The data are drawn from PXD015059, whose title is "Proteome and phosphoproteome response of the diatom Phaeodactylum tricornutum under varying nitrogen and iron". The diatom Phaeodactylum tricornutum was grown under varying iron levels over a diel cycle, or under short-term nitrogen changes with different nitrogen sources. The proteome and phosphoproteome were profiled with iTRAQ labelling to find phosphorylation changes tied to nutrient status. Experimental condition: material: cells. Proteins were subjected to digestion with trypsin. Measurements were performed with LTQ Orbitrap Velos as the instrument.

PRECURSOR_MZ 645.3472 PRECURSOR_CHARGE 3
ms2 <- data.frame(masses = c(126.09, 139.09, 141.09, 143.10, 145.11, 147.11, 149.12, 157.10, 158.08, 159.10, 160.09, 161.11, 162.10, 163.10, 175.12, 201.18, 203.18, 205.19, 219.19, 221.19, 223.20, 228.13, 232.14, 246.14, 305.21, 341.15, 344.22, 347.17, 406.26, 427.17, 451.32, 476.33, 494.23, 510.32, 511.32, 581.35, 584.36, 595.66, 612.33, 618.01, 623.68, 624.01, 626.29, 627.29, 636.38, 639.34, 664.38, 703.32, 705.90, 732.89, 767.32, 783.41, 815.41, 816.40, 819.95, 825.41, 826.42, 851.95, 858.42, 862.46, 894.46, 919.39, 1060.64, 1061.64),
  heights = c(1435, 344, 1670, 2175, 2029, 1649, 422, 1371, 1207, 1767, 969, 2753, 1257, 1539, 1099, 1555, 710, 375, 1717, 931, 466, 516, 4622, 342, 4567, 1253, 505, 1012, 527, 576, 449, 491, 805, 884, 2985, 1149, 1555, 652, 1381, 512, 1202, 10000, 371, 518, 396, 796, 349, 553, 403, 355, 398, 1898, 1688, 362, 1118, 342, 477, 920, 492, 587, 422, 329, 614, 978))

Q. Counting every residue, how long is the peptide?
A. It contains 11 residues.

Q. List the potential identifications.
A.
- [iTRAQ8plex]-TLK[iTRAQ8plex]TDC[Carbamidomethyl]M[Oxidation]IN[Deamidated]GR - almost certain

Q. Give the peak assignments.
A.
* 175.12 = y1
* 232.14 = y2
* 347.17 = y3
* 767.32 = y6
* 406.26 = b1
* 476.33 = b3^2
* 584.36 = b5^2
* 664.38 = b6^2
* 851.95 = b9^2
* 703.32 = y6-CH4SO
* 919.39 = y8-CH4SO
* 624.01 = p-CH4SO^3
* 639.34 = p-H2O^3
* 305.21 = cleaved tag

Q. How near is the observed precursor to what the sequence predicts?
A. The theoretical value, m/z 645.3480, yields a relative error of -1.3 ppm.

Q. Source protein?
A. Phosphoadenosine phosphosulphate reductase domain-containing protein (PHATR_25956, B5Y5U1), residues 186 to 196.

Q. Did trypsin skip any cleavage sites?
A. 1 (after K3).

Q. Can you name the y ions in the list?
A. y1, y2, y3 and y6.